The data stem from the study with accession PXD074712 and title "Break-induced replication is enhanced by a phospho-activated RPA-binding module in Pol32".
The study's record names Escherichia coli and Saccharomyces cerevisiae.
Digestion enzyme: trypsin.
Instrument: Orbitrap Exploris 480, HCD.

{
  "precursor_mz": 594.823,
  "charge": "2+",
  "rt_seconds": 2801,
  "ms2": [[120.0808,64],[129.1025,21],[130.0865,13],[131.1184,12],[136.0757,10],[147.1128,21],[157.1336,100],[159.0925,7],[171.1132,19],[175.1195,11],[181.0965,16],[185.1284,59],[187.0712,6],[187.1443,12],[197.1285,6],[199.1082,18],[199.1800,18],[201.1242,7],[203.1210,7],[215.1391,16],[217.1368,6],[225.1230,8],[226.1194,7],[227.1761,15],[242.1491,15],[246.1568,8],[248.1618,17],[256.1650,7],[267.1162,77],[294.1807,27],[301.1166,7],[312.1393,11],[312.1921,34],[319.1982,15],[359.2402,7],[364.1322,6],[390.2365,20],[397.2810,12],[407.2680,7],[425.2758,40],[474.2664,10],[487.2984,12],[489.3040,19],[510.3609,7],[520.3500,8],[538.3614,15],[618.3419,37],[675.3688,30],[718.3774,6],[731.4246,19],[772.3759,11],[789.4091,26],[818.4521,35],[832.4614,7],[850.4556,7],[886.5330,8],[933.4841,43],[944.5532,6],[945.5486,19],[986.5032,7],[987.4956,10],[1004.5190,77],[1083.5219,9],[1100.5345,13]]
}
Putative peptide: ALADSLMQLAR
Estimated probability: 99%
Could also be: none found
Chemical formula: C50H89N15O16S; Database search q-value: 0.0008; Precursor neutral mass: 1187.631 Da
What each peak is: a(2) = 157.1336 | y(1) = 175.1195 | b(2) = 185.1284 | y(2) = 246.1568 | b(3) = 256.1650 | y(3) = 359.2402 | y(4) = 487.2984 | y(5) = 618.3419 | y(6) = 731.4246 | y(7) = 818.4521 | y(8) = 933.4841 | y(9)-H2O = 986.5032 | y(9)-NH3 = 987.4956 | y(9) = 1004.5190